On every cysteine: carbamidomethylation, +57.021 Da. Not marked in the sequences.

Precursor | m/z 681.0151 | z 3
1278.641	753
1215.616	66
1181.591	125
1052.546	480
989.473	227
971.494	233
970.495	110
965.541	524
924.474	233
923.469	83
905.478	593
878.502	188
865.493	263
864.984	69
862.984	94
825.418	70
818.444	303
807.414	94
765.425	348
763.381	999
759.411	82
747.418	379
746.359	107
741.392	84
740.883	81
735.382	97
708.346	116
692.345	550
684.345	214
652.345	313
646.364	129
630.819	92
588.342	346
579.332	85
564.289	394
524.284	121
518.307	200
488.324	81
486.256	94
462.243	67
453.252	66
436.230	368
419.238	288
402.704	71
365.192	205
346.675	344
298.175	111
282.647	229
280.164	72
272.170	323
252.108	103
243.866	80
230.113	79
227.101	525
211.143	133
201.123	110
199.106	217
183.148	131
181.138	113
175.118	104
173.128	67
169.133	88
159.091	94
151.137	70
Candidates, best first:
* HNLAQQAPEFSATQVFPR 99%
Modified residues: none | Formula: C91H137N27O27 | Theoretical neutral mass: 2040.0177 Da | Precursor error: +2.8 ppm | Share of listed intensity explained: 61% | Measured neutral mass: 2040.023 Da
Fragment matches:
y1: 175.118
y2: 272.170
y3: 419.238
y4: 518.307
y5: 646.364
y6: 747.418
y7: 818.444
y8: 905.478
y9: 1052.546
y10: 1181.591
y11: 1278.641
b2: 252.108
b3: 365.192
b4: 436.230
b5: 564.289
b5^2: 282.647
b6: 692.345
b6^2: 346.675
b7: 763.381
b9: 989.473
y11-H2O^2: 630.819
b7-NH3: 746.359
a7: 735.382
internal PE-CO: 199.106
internal PE: 227.101
internal TQ: 230.113

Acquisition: This one is from Homo sapiens. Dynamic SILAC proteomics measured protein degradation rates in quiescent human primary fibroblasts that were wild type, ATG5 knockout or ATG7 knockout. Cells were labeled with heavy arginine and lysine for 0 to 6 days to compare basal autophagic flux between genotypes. Sample details: strain: HCA2-hTert; material: primary fibroblasts; genotype: wild type; treatment: heavy SILAC labeling (13C6 Arg, 13C6 Lys); time: 4 days of labeling; medium: SILAC MEM with 15% dialyzed FBS; setting: confluent quiescent culture; fraction: 6. The data were collected using HCD fragmentation.